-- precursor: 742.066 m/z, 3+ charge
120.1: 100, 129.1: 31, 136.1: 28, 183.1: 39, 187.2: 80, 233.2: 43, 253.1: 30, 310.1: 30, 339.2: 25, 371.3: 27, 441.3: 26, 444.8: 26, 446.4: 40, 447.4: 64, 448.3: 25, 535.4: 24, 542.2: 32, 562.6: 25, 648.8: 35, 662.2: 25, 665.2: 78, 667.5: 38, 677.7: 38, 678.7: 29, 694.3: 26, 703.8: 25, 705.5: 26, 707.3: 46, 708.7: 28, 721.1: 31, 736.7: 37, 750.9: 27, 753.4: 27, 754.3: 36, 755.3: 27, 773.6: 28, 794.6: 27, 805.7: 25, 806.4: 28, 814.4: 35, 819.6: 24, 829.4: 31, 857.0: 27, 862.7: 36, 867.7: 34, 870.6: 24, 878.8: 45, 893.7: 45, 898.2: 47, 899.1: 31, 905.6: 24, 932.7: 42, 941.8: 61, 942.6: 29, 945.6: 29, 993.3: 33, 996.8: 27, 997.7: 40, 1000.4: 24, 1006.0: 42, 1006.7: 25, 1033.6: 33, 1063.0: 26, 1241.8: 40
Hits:
1) TIQSALANAIHAYGAQTLQPR 75%
Observed mass: 2223.176 Da
Ions assigned: 136.1 (imm(Y)); 187.2 (a2); 677.7 (y12(2+) or b13(2+)); 708.7 (y20(3+)); 805.7 (y15(2+) or b16(2+)); 862.7 (y16(2+)); 870.6 (y8 or b9); 898.2 (y17(2+)); 941.8 (y18(2+)); 1006.0 (y19(2+)); 1033.6 (y9); 1241.8 (y11)

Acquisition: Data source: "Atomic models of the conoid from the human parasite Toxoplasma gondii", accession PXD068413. Biological source: Toxoplasma gondii. enzyme=trypsin. MS instrument: Orbitrap Eclipse. The fragment scans are low resolution (about ±0.5 m/z).